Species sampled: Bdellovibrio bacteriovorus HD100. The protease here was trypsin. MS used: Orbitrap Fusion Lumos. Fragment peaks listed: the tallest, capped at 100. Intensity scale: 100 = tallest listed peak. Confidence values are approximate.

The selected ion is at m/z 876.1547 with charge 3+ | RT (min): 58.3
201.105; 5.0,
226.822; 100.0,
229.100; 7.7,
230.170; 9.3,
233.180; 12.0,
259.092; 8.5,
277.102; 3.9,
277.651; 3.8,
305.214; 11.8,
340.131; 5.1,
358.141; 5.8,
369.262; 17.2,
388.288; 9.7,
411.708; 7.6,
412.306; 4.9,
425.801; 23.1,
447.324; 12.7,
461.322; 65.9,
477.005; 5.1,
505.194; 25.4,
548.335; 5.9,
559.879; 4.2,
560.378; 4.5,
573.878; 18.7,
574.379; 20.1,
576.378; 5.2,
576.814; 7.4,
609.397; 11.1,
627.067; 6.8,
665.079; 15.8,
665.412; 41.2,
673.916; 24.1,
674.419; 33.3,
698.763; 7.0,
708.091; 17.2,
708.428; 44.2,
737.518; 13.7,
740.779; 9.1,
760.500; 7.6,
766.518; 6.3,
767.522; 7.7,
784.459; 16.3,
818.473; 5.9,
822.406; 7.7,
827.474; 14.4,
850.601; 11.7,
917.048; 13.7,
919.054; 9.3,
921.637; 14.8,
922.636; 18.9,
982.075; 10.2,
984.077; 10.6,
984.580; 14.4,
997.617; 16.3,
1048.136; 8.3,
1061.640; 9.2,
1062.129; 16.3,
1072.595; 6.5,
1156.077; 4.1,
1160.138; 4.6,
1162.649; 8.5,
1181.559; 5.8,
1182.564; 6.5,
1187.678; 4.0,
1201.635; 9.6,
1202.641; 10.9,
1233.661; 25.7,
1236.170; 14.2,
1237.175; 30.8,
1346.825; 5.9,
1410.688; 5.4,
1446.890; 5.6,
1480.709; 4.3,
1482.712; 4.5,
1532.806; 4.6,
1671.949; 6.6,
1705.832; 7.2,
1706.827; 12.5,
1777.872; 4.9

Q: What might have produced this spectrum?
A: {"(+304.21)-K(+304.21)LAPQAEVK(+304.21)DEPMEE": "99%"}

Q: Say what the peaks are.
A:
mz,ion
259.092,y(2)-H2O+
277.102,y(2)+
305.214,intact tag
340.131,int EPM-H2O
358.141,int EPM
369.262,b(1)++
425.801,b(2)++
461.322,b(3)++
505.194,y(4)+
573.878,b(5)++
574.379,b(5)++ 13C
609.397,b(6)++
665.412,b(7)-NH3++
673.916,b(7)++
674.419,b(7)++ 13C
737.518,b(1)+
850.601,b(2)+
921.637,b(3)+
1061.640,b(11)++
1181.559,y(7)+
1182.564,y(7)+ 13C
1346.825,b(7)+
1480.709,y(10)+
1705.832,y(12)+
1706.827,y(12)+ 13C

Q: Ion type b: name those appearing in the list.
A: b1, b2, b3, b5, b6, b7 and b11.

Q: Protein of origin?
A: Uncharacterized protein (Bd0944, Q6MPB4), residues 71 to 85.

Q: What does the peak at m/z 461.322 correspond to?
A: Ion: b(3)++. m/z: 461.322. Corresponds to the first 3 residues (KLA), charge 2+.

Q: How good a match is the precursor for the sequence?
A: Expected m/z 876.1575; deviation -3.1 ppm.